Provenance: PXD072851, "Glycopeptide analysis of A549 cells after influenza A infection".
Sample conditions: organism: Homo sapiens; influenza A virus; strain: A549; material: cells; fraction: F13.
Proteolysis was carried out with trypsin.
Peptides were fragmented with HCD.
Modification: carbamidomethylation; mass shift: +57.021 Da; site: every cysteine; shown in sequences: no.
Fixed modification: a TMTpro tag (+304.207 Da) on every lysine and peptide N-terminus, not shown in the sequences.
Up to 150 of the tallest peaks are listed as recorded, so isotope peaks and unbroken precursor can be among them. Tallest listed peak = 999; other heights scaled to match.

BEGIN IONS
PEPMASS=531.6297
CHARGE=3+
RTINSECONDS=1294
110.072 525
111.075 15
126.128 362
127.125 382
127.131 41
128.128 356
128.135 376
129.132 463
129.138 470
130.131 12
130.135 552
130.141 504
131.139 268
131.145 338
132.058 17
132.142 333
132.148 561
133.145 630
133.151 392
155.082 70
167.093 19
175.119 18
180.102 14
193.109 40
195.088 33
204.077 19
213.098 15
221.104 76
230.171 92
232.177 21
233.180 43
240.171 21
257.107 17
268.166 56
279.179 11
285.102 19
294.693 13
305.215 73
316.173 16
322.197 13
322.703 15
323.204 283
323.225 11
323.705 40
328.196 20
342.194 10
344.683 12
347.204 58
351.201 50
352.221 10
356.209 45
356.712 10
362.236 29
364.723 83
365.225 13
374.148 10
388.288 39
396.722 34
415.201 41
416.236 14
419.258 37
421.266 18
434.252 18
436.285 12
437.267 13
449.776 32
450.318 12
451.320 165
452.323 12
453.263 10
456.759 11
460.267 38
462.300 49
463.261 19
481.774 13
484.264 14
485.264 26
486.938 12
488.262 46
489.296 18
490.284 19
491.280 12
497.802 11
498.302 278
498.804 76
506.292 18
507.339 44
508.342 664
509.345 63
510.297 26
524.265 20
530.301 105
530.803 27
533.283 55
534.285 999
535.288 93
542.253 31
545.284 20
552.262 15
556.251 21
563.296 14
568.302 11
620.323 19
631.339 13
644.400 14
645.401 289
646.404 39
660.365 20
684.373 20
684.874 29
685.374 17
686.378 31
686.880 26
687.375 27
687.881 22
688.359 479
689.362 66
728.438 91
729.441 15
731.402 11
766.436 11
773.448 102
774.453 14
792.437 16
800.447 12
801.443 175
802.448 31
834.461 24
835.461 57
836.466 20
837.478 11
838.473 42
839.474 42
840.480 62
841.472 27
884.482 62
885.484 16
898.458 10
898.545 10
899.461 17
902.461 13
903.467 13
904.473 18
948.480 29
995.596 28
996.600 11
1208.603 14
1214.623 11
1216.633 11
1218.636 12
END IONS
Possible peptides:
#1 GGDPGLM(+15.99)HGK [near certain, 99%]
Formula: C56[13C]14H115N15[15N]4O20S | Precursor error: +2.2 ppm | Intensity explained: 82% | Bond coverage: 9 of 9 | Residues the ladder does not order: none
Marked peaks:
534.285  b3
508.342  y2
133.145  tag reporter
132.148  tag reporter
130.135  tag reporter
110.072  immonium H
130.141  tag reporter
688.359  b5
129.138  tag reporter
129.132  tag reporter
133.151  tag reporter
127.125  tag reporter
128.135  tag reporter
126.128  tag reporter
128.128  tag reporter
131.145  tag reporter
132.142  tag reporter
645.401  y3
323.204  y3++
131.139  tag reporter
801.443  b6
451.320  y1
773.448  a6
535.288  b3 iso1
728.438  y4-CH4SO
364.723  y4-CH4SO++
305.215  cleaved tag
155.082  PG internal
689.362  b5 iso1
509.345  y2 iso1
884.482  b7-CH4SO
268.166  PGL internal
127.131  tag reporter
415.201  PGLM(+15.99) internal
323.705  y3++ iso1
646.404  y3 iso1
419.258  b2
396.722  y4++
195.088  HG internal
449.776  y6-CH4SO++
802.448  b6 iso1
948.480  b7
362.236  b1
995.596  y7-CH4SO
510.297  precursor-CH4SO+++
660.365  a5
167.093  HG-CO internal
285.102  M(+15.99)H internal
506.292  a3
421.266  y5-CH4SO++
257.107  M(+15.99)H-CO internal
792.437  y4
885.484  b7-CH4SO iso1
729.441  y4-CH4SO iso1
552.262  PGLM(+15.99)H internal
111.075  immonium H iso1
774.453  a6 iso1
365.225  y4-CH4SO++ iso1
631.339  b4
481.774  y6++
452.323  y1 iso1
130.131  tag reporter
1214.623  y9-NH3
996.600  y7-CH4SO iso1
453.263  y5++
898.545  y6-CH4SO